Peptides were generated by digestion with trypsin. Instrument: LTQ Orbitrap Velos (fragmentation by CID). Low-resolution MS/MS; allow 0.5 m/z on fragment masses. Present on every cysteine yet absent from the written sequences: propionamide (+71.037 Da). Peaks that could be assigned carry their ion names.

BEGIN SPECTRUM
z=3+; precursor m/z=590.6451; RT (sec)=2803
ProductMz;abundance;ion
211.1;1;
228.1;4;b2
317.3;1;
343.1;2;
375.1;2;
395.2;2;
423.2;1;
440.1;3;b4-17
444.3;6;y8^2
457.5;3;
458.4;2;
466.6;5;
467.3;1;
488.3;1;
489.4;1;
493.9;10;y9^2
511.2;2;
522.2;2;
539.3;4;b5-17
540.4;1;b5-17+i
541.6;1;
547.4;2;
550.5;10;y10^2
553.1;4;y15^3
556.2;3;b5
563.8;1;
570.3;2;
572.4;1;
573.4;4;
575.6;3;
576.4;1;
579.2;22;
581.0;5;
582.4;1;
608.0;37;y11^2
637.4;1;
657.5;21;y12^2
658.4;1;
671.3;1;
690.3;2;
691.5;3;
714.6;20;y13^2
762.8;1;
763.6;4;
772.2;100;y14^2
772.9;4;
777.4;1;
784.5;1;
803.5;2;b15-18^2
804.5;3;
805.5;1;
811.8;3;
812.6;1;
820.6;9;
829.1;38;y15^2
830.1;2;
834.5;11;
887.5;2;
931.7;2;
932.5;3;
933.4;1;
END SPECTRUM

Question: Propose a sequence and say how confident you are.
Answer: LNDNVDIVGMRPEIGK
Reliability: near certain, 99%
Close rivals: none close

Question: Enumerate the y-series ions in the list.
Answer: y8, y9, y10, y11, y12, y13, y14 and y15.